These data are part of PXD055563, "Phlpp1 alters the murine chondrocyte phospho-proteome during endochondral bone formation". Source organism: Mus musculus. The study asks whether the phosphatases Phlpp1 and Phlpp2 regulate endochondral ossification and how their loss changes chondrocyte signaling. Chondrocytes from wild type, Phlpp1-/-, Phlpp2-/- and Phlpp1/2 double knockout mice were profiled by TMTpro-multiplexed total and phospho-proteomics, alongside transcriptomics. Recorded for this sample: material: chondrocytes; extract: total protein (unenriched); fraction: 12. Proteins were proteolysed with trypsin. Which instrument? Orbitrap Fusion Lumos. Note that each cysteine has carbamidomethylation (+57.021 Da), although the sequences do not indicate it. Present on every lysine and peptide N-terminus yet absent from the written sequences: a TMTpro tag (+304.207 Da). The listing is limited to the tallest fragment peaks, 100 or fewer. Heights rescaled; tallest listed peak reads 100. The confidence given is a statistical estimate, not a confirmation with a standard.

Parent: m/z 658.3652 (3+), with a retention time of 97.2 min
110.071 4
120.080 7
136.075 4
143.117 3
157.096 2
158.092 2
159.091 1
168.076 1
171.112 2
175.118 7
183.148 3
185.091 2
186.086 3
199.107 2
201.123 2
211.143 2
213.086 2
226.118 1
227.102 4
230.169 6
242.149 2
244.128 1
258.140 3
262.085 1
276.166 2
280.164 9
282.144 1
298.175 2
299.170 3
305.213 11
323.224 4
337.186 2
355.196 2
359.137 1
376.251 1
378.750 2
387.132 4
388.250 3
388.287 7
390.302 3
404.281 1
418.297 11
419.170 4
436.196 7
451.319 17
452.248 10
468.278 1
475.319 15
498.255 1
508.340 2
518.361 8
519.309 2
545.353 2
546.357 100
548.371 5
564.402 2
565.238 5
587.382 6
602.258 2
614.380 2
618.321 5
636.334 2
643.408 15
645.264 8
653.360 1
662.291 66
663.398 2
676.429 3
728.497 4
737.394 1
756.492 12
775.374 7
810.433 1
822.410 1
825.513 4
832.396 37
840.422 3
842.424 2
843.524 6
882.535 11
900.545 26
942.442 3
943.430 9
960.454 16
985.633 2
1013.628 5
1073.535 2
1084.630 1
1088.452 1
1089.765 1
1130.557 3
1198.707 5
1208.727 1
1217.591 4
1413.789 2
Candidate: LGAPLSGLQGLPECTR
Match confidence: 0.99
Formula: C79[13C]7H146N22[15N]2O26S
Theoretical neutral mass: 1972.0736 Da
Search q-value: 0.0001
Protein's organism: Mus musculus
Measured neutral mass: 1972.074 Da
Peak labels: {"143.117": "internal-GL-CO", "158.092": "y1-NH3", "171.112": "internal-GL", "175.118": "y1", "183.148": "internal-PL-CO", "186.086": "internal-QG", "199.107": "internal-PE-CO", "201.123": "internal-LS", "211.143": "internal-PL", "226.118": "internal-GAP", "227.102": "internal-PE", "242.149": "internal-LQ", "262.085": "internal-CT", "276.166": "y2", "280.164": "internal-PLS-H2O", "298.175": "internal-PLS", "299.170": "internal-GLQ", "305.213": "cleaved tag", "355.196": "internal-PLSG", "387.132": "internal-PEC", "390.302": "a1", "418.297": "b1", "419.170": "y3-NH3", "436.196": "y3", "468.278": "internal-PLSGL", "475.319": "b2", "518.361": "a3", "546.357": "b3", "565.238": "y4", "643.408": "b4", "645.264": "y5-NH3", "662.291": "y5", "728.497": "a5", "756.492": "b5", "775.374": "y6", "825.513": "b6-H2O", "832.396": "y7", "843.524": "b6", "882.535": "b7-H2O", "900.545": "b7", "942.442": "y8-H2O", "943.430": "y8-NH3", "960.454": "y8", "985.633": "a8", "1013.628": "b8", "1073.535": "y9", "1130.557": "y10", "1198.707": "b10", "1217.591": "y11"}